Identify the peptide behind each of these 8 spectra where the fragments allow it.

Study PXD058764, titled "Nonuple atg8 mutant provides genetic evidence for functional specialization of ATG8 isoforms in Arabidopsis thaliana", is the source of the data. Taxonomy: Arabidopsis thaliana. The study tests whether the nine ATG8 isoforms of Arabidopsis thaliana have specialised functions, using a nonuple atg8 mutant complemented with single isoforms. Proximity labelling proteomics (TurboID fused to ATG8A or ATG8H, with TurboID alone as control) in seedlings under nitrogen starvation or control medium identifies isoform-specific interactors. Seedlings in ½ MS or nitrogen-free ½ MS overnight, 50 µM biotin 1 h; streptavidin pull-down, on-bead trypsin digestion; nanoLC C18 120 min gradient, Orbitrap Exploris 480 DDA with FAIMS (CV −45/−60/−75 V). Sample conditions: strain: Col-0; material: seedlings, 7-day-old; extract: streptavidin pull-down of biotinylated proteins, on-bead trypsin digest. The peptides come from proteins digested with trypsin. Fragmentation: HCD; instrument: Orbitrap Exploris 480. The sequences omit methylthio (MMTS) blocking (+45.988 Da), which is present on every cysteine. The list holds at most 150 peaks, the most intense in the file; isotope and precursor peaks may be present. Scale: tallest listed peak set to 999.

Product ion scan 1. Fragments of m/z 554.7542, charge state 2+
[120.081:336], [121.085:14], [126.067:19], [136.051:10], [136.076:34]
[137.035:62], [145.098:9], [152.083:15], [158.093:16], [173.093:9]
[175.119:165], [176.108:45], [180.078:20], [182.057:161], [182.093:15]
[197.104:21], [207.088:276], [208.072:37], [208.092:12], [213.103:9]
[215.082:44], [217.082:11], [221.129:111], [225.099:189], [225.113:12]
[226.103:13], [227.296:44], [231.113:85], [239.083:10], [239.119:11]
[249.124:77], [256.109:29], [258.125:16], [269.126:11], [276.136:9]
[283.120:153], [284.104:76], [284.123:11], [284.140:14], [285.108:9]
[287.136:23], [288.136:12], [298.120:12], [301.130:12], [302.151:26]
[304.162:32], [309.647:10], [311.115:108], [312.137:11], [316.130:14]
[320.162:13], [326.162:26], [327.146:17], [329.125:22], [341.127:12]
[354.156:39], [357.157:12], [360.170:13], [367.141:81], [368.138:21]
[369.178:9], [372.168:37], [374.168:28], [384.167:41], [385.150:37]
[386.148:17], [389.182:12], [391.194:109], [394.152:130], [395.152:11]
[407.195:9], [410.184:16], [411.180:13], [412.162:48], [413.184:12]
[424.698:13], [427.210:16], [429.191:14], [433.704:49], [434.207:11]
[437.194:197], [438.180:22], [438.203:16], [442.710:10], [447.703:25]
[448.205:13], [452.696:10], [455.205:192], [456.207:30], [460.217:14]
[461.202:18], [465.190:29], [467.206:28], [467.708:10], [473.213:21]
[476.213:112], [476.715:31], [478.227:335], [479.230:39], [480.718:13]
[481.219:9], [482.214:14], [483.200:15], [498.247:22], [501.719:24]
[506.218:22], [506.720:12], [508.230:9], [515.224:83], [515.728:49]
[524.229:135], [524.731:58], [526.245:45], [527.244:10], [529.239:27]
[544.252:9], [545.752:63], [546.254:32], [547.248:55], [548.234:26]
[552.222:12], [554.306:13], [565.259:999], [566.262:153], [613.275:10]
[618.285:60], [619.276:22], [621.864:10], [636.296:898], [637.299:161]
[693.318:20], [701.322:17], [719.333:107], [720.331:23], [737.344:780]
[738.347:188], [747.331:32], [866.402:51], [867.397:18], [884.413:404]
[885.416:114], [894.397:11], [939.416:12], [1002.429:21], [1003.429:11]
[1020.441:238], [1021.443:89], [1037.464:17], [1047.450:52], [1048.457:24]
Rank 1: AH(ox)FTASSSER (confidence 0.90)
Source protein: Large ribosomal subunit protein uL24z (RPL26A, P51414) | Taxon: Arabidopsis thaliana
Peaks accounted for:
imm F: 120.081
imm F isotope: 121.085
internal TA-CO: 145.098
y1-NH3+: 158.093
internal TA: 173.093
y1+: 175.119
a2+: 197.104
b2-H2O+: 207.088
b2-H2O+ isotope: 208.092
internal SE: 217.082
internal FT-CO: 221.129
b2+: 225.099
b2+ isotope: 226.103
internal FT-H2O: 231.113
internal FT: 249.124
y2-NH3+: 287.136
internal H(ox)F: 301.130
internal FTA-H2O: 302.151
y2+: 304.162
y6-H2O++: 309.647
internal FTA: 320.162
b3-H2O+: 354.156
y7-H2O++: 360.170
y7++: 369.178
b3+: 372.168
y3-NH3+: 374.168
y3+: 391.194
internal FTAS: 407.195
y8-H2O++: 433.704
y8-H2O++ isotope: 434.207
y8++: 442.710
b4-H2O+: 455.205
b4-H2O+ isotope: 456.207
y4-H2O+: 460.217
y4-NH3+: 461.202
b4+: 473.213
y4+: 478.227
y4+ isotope: 479.230
b5-H2O+: 526.245
b5-H2O+ isotope: 527.244
b5+: 544.252
precursor-H2O++: 545.752
precursor-H2O++ isotope: 546.254
y5-H2O+: 547.248
y5-NH3+: 548.234
y5+: 565.259
y5+ isotope: 566.262
b6-H2O+: 613.275
y6-H2O+: 618.285
y6-NH3+: 619.276
y6+: 636.296
y6+ isotope: 637.299
y7-H2O+: 719.333
y7-H2O+ isotope: 720.331
y7+: 737.344
y7+ isotope: 738.347
y8-H2O+: 866.402
y8+: 884.413
y8+ isotope: 885.416
y9-NH3+: 1020.441
y9-NH3+ isotope: 1021.443
y9+: 1037.464

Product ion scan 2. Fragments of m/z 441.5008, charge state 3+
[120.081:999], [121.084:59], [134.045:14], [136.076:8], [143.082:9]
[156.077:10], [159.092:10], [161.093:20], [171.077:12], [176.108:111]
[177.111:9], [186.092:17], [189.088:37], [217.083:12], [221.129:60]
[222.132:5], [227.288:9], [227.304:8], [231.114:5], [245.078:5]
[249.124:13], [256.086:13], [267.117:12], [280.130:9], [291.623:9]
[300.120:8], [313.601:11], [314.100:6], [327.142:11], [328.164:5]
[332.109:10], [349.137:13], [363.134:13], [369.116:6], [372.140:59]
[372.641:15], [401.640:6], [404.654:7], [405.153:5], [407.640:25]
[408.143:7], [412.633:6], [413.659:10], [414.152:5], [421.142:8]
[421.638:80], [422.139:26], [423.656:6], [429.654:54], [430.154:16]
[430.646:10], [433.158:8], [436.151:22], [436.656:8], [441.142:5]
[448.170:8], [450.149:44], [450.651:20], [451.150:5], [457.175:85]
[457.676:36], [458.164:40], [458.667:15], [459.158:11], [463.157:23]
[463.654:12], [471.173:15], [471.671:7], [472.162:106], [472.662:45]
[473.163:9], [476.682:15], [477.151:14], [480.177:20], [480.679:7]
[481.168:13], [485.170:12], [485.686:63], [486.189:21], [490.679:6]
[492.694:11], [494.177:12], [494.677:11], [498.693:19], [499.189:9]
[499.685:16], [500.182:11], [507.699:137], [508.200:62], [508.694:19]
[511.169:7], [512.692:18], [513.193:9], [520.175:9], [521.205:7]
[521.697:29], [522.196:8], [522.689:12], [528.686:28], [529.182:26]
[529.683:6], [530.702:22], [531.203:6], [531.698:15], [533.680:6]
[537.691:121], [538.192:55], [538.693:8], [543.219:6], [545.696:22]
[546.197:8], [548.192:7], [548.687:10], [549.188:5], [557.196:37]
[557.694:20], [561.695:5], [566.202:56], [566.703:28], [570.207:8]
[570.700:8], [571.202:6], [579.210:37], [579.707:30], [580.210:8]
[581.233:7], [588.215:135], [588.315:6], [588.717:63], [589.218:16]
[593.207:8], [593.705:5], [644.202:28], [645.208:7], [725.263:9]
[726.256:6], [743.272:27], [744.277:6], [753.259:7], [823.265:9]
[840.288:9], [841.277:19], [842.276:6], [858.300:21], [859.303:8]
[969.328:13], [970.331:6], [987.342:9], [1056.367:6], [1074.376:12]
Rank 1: FTSEDVMQNVD with a calcium ion in place of two protons (+37.947 Da); the site is not settled (confidence 0.40) or something else (confidence 0.60)
Peaks accounted for:
imm F: 120.081
imm F isotope: 121.084
internal TS-CO: 161.093
internal TS-H2O: 171.077
internal TS: 189.088
internal SE: 217.083
a2+: 221.129
a2+ isotope: 222.132
b2-H2O+: 231.114
internal ED: 245.078
b2+: 249.124
internal SED-H2O: 314.100
internal SED: 332.109
internal TSED: 433.158
y5+: 644.202
y5+ isotope: 645.208
y6-H2O+: 725.263
y6+: 743.272
y6+ isotope: 744.277
y7-H2O+: 840.288
y7-NH3+: 841.277
y7-NH3+ isotope: 842.276
y7+: 858.300
y7+ isotope: 859.303
y8-H2O+: 969.328
y8-H2O+ isotope: 970.331
y8+: 987.342
y9-H2O+: 1056.367
y9+: 1074.376

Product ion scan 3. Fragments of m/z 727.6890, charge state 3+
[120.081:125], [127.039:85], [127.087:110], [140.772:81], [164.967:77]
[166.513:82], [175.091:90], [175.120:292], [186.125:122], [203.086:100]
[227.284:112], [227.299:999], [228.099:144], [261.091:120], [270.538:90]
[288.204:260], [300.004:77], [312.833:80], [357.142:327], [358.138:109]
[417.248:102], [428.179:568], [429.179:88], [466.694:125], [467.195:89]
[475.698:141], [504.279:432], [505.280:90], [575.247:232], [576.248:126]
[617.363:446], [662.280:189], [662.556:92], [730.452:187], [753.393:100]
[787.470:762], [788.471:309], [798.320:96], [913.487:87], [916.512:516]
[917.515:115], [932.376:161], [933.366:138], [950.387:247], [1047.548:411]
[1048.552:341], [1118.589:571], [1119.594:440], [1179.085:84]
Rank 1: (+26)-NSEAFSSNSIAMEGILSELR (confidence 0.85) or something else (confidence 0.15)
Peaks accounted for:
imm F: 120.081
internal AM-CO: 175.091
y1+: 175.120
internal AM: 203.086
b2+: 228.099
internal ME: 261.091
y2+: 288.204
b3+: 357.142
y3+: 417.248
b4+: 428.179
b4+ isotope: 429.179
y4+: 504.279
y4+ isotope: 505.280
b5+: 575.247
b5+ isotope: 576.248
y5+: 617.363
b6+: 662.280
y6+: 730.452
y7+: 787.470
y7+ isotope: 788.471
y8+: 916.512
y8+ isotope: 917.515
b9-H2O+: 932.376
b9-NH3+: 933.366
b9+: 950.387
y9+: 1047.548
y9+ isotope: 1048.552
y10+: 1118.589
y10+ isotope: 1119.594

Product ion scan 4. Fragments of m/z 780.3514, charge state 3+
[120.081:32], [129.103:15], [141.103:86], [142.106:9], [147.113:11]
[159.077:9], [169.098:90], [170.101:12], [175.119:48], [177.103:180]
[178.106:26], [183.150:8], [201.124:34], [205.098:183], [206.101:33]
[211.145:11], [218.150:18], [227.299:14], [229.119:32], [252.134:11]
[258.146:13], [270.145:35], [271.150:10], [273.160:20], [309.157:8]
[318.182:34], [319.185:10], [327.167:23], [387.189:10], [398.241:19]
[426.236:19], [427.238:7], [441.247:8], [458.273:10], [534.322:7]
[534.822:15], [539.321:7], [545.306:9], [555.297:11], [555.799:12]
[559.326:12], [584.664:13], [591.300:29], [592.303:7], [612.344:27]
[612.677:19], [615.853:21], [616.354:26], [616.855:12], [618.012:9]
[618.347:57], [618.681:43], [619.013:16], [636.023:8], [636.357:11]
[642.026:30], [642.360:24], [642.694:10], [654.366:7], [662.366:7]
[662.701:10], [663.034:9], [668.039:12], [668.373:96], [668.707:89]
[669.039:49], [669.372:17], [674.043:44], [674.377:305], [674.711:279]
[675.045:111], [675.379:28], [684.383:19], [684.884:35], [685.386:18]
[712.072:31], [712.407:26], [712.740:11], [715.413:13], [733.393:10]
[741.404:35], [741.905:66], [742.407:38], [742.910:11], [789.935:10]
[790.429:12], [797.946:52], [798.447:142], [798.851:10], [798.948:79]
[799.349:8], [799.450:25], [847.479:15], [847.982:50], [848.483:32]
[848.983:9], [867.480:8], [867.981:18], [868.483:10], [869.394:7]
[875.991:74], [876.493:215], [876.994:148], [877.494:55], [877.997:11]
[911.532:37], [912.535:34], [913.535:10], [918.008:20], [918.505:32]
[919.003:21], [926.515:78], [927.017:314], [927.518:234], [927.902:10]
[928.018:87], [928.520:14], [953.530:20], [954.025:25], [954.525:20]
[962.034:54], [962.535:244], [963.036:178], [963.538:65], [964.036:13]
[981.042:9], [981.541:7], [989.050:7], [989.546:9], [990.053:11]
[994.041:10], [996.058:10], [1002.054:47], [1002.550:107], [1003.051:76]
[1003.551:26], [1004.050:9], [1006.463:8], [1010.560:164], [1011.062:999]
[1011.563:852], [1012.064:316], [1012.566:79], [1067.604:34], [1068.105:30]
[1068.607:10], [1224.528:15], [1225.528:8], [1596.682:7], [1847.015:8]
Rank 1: VETGVEQGDTVSM(diox)HYDPMIAK (confidence 0.35) or something else (confidence 0.65)
Peaks accounted for:
y1-H2O+: 129.103
y1+: 147.113
a2+: 201.124
y2+: 218.150
b2+: 229.119
b4+: 387.189
y5+: 559.326
y14++: 798.851
y14++ isotope: 799.349
y10+: 1224.528
y10+ isotope: 1225.528

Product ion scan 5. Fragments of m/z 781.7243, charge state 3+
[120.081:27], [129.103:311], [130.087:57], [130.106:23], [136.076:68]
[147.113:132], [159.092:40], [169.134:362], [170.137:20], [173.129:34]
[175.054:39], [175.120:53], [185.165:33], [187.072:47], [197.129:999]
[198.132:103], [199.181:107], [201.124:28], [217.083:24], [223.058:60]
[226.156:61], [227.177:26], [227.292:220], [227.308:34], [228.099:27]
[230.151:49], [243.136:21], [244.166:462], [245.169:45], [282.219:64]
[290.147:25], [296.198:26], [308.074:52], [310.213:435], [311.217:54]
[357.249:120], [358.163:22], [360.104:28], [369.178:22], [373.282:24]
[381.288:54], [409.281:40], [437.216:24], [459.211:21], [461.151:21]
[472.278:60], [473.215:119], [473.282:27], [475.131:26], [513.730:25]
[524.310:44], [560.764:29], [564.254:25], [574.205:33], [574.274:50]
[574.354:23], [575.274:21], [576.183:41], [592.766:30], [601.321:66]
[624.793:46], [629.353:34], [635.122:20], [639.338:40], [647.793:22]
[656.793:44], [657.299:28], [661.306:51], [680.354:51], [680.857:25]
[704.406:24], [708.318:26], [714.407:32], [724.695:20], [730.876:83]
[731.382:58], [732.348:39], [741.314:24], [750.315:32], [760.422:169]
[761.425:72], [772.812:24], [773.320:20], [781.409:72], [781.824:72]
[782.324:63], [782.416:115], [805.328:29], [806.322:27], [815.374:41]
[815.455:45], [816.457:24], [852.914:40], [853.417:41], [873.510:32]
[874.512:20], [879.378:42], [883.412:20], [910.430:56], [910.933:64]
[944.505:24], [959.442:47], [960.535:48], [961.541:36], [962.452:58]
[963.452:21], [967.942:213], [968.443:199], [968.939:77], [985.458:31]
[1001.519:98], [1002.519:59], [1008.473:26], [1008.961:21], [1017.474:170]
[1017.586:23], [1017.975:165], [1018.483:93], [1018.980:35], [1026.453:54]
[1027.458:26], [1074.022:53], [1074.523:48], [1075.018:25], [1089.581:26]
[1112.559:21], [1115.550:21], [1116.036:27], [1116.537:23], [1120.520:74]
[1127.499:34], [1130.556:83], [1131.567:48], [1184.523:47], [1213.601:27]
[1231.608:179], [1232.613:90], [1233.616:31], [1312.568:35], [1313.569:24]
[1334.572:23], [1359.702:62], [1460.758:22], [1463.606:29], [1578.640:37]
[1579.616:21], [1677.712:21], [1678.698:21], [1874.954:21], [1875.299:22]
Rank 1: (+26)-LGLVDDEDTKTEGETIEDLPK (confidence 0.90)
Peaks accounted for:
y1-H2O+: 129.103
y1-NH3+: 130.087
y1-H2O+ isotope: 130.106
y1+: 147.113
a2+: 169.134
a2+ isotope: 170.137
internal EG: 187.072
b2+: 197.129
b2+ isotope: 198.132
internal DT: 217.083
y2-H2O+: 226.156
internal TK: 230.151
internal IE: 243.136
y2+: 244.166
y2+ isotope: 245.169
a3+: 282.219
b3+: 310.213
b3+ isotope: 311.217
y3+: 357.249
internal IED: 358.163
internal DDE: 360.104
a4+: 381.288
b4+: 409.281
internal TIED: 459.211
internal DEDT: 461.151
y4+: 472.278
y4+ isotope: 473.282
internal DDED: 475.131
b5+: 524.310
y5+: 601.321
b6+: 639.338
y12++: 680.354
y12++ isotope: 680.857
y6+: 714.407
y13++: 730.876
y13++ isotope: 731.382
b15++: 815.374
y7+: 815.455
y7+ isotope: 816.457
y15++: 852.914
y15++ isotope: 853.417
b8+: 883.412
y16++: 910.430
y16++ isotope: 910.933
y8+: 944.505
y17++: 967.942
y17++ isotope: 968.443
y17++ 2nd isotope: 968.939
y9+: 1001.519
y9+ isotope: 1002.519
y18-H2O++: 1008.473
y18-NH3++: 1008.961
y18++: 1017.474
y18++ isotope: 1017.975
y18++ 2nd isotope: 1018.483
y18++ 3rd isotope: 1018.980
y19++: 1074.022
y19++ isotope: 1074.523
y19++ 2nd isotope: 1075.018
b10+: 1112.559
y10+: 1130.556
y10+ isotope: 1131.567
b11+: 1213.601
y11+: 1231.608
y11+ isotope: 1232.613
y11+ 2nd isotope: 1233.616
y12+: 1359.702
y13+: 1460.758

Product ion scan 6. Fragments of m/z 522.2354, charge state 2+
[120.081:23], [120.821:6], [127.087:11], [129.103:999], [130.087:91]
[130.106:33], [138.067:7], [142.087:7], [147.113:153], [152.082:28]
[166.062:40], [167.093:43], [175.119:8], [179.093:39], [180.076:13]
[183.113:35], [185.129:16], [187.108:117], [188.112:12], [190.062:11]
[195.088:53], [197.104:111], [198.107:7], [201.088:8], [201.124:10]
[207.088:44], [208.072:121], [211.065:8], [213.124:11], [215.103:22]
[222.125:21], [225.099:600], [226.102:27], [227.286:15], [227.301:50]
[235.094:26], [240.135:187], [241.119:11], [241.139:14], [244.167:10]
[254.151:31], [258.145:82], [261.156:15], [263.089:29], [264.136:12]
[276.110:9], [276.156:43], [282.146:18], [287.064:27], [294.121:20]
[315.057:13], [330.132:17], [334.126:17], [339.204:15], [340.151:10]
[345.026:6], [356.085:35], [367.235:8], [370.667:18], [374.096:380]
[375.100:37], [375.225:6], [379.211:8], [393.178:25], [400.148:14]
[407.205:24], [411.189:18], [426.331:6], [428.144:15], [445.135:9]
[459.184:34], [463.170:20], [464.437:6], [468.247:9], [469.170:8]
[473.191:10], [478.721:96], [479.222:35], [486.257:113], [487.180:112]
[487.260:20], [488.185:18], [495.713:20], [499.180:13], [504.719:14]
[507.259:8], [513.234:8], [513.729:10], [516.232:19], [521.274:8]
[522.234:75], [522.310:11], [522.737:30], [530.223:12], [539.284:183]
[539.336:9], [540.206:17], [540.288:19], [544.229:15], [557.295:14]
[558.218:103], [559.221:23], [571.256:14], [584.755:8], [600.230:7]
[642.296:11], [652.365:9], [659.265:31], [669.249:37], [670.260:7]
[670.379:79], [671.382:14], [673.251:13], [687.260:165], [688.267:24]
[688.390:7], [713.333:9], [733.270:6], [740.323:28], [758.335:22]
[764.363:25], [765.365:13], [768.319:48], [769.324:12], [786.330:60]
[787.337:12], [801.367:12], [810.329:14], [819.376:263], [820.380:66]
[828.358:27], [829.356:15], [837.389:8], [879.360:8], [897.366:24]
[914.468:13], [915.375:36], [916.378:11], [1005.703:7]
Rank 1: no reliable match

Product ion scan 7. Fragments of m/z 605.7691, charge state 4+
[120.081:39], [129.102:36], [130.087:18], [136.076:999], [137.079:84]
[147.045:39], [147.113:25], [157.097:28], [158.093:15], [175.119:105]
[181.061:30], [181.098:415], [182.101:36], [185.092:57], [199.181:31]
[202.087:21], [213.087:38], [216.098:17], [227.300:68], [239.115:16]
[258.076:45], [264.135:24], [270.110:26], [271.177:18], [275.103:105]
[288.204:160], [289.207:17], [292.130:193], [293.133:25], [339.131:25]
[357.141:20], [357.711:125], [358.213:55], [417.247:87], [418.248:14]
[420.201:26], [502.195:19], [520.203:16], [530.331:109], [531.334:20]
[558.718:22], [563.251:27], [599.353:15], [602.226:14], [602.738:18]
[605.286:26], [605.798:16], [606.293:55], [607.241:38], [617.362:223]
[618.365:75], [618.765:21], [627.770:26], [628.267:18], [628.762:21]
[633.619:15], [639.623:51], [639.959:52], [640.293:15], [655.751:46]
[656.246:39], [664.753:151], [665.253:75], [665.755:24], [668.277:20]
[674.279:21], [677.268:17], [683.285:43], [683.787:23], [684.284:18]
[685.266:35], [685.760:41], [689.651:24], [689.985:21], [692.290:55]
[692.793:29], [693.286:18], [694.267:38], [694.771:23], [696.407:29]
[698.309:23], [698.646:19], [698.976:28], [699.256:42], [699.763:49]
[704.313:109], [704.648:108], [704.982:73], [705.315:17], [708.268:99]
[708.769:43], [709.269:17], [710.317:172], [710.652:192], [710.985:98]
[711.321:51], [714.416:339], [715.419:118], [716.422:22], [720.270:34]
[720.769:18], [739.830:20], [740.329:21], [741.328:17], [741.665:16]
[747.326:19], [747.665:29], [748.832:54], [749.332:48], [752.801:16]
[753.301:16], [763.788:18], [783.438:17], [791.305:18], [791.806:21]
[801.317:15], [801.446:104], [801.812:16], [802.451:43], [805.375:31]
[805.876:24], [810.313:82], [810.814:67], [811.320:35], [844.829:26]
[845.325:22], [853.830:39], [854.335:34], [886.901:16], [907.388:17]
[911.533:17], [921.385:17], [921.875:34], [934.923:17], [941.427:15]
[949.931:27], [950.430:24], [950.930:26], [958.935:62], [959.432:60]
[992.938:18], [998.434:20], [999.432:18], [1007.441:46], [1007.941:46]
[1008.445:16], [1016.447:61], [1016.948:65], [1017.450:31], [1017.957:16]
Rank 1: YQPDGSYLIEEGNDSPSLELR plus a calcium ion in place of two protons (+37.947 Da), site not determined (confidence 0.90)
Peaks accounted for:
imm Y: 136.076
imm Y isotope: 137.079
internal SP-CO: 157.097
y1-NH3+: 158.093
y1+: 175.119
internal SP: 185.092
internal PD: 213.087
a2+: 264.135
internal PDG: 270.110
y2-NH3+: 271.177
b2-NH3+: 275.103
y2+: 288.204
y2+ isotope: 289.207
b2+: 292.130
b2+ isotope: 293.133
internal PDGS: 357.141
y6++: 357.711
y6++ isotope: 358.213
y3+: 417.247
y3+ isotope: 418.248
internal PDGSY: 520.203
y4+: 530.331
y4+ isotope: 531.334
y5-H2O+: 599.353
y5+: 617.362
y5+ isotope: 618.365
y11-H2O++: 618.765
y11++: 627.770
y11++ isotope: 628.267
y12-H2O++: 683.285
y12-H2O++ isotope: 683.787
y12-H2O++ 2nd isotope: 684.284
y12++: 692.290
y12++ isotope: 692.793
y6-H2O+: 696.407
y6+: 714.416
y6+ isotope: 715.419
y6+ 2nd isotope: 716.422
y13-H2O++: 739.830
y13-H2O++ isotope: 740.329
y13++: 748.832
y13++ isotope: 749.332
y7-H2O+: 783.438
y7+: 801.446
y7+ isotope: 802.451
y14++: 805.375
y14++ isotope: 805.876
y15++: 886.901
b8-NH3+: 907.388
y17-H2O++: 949.931
y17-H2O++ isotope: 950.430
y17-H2O++ 2nd isotope: 950.930
y17++: 958.935
y17++ isotope: 959.432
y18-H2O++: 1007.441
y18-H2O++ isotope: 1007.941
y18-H2O++ 2nd isotope: 1008.445
y18++: 1016.447
y18++ isotope: 1016.948
y18++ 2nd isotope: 1017.450
y18++ 3rd isotope: 1017.957

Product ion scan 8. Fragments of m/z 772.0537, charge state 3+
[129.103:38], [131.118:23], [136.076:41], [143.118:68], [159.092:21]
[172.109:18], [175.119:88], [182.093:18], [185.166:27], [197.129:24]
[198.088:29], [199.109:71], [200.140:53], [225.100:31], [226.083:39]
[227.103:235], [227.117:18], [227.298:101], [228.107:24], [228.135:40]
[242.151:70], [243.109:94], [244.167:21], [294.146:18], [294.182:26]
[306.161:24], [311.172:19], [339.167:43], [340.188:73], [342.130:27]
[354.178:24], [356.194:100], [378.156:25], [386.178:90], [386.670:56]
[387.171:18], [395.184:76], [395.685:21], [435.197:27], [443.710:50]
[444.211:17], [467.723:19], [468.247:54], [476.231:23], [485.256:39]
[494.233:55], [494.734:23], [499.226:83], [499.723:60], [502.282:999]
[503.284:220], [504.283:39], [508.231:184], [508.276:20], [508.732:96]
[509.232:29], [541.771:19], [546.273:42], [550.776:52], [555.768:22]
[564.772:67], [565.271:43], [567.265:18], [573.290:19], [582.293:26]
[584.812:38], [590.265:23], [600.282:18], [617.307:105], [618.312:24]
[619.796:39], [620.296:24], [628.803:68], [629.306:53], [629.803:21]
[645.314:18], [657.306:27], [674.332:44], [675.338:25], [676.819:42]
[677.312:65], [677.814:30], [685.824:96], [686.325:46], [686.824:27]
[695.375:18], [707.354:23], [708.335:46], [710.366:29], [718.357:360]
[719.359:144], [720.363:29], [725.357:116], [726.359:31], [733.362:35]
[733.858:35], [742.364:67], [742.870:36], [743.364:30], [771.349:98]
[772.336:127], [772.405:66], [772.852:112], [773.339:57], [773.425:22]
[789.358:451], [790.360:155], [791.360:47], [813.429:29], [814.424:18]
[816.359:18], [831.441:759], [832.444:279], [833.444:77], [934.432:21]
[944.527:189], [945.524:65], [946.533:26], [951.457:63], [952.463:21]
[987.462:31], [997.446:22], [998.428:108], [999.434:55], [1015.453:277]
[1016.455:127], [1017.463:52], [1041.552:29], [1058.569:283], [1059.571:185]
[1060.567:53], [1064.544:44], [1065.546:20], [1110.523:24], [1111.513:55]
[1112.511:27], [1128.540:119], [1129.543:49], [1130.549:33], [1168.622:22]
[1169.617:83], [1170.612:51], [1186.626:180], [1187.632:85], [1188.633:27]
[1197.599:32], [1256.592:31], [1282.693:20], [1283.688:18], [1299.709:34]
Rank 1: QAK(me)GM(ox)QDPEIQNILTDPVMR (confidence 0.80) or something else (confidence 0.20)
Peaks accounted for:
a2+: 172.109
y1+: 175.119
b2-H2O+: 182.093
internal PV: 197.129
internal PE-CO: 199.109
internal K(me)G: 200.140
internal PE: 227.103
internal PE isotope: 228.107
internal NI: 228.135
internal IQ: 242.151
internal QN: 243.109
y2+: 306.161
internal PEI: 340.188
internal DPE: 342.130
internal IQN: 356.194
b7-H2O++: 386.178
b7-NH3++: 386.670
b7-NH3++ isotope: 387.171
b7++: 395.184
b7++ isotope: 395.685
b8-NH3++: 435.197
b8++: 443.710
b8++ isotope: 444.211
internal PEIQ: 468.247
y4-NH3+: 485.256
b9-H2O++: 499.226
b9-H2O++ isotope: 499.723
y4+: 502.282
y4+ isotope: 503.284
y4+ 2nd isotope: 504.283
b9++: 508.231
b9++ isotope: 508.732
b9++ 2nd isotope: 509.232
b5+: 546.273
b10-H2O++: 555.768
b10++: 564.772
b10++ isotope: 565.271
internal PEIQN: 582.293
y10-H2O++: 584.812
y5-NH3+: 600.282
y5+: 617.307
y5+ isotope: 618.312
b11-H2O++: 619.796
b11-H2O++ isotope: 620.296
b11++: 628.803
b11++ isotope: 629.306
b11++ 2nd isotope: 629.803
b6-NH3+: 657.306
b6+: 674.332
b6+ isotope: 675.338
b12-H2O++: 676.819
b12-NH3++: 677.312
b12-NH3++ isotope: 677.814
b12++: 685.824
b12++ isotope: 686.325
b12++ 2nd isotope: 686.824
internal PEIQNI: 695.375
y6+: 718.357
y6+ isotope: 719.359
y6+ 2nd isotope: 720.363
b7-CH4SO+: 725.357
b7-CH4SO+ isotope: 726.359
b13-H2O++: 733.362
b13-NH3++: 733.858
b13++: 742.364
b13++ isotope: 742.870
b7+: 789.358
b7+ isotope: 790.360
b7+ 2nd isotope: 791.360
y7-H2O+: 813.429
y7+: 831.441
y7+ isotope: 832.444
y7+ 2nd isotope: 833.444
y8+: 944.527
y8+ isotope: 945.524
y8+ 2nd isotope: 946.533
b9-CH4SO+: 951.457
b9-CH4SO+ isotope: 952.463
a9+: 987.462
b9-H2O+: 997.446
b9-NH3+: 998.428
b9-NH3+ isotope: 999.434
b9+: 1015.453
b9+ isotope: 1016.455
b9+ 2nd isotope: 1017.463
y9-NH3+: 1041.552
y9+: 1058.569
y9+ isotope: 1059.571
y9+ 2nd isotope: 1060.567
b10-CH4SO+: 1064.544
b10-CH4SO+ isotope: 1065.546
b10-H2O+: 1110.523
b10-NH3+: 1111.513
b10-NH3+ isotope: 1112.511
b10+: 1128.540
b10+ isotope: 1129.543
b10+ 2nd isotope: 1130.549
y10-H2O+: 1168.622
y10+: 1186.626
y10+ isotope: 1187.632
y10+ 2nd isotope: 1188.633
b11+: 1256.592
y11-NH3+: 1282.693
y11-NH3+ isotope: 1283.688
y11+: 1299.709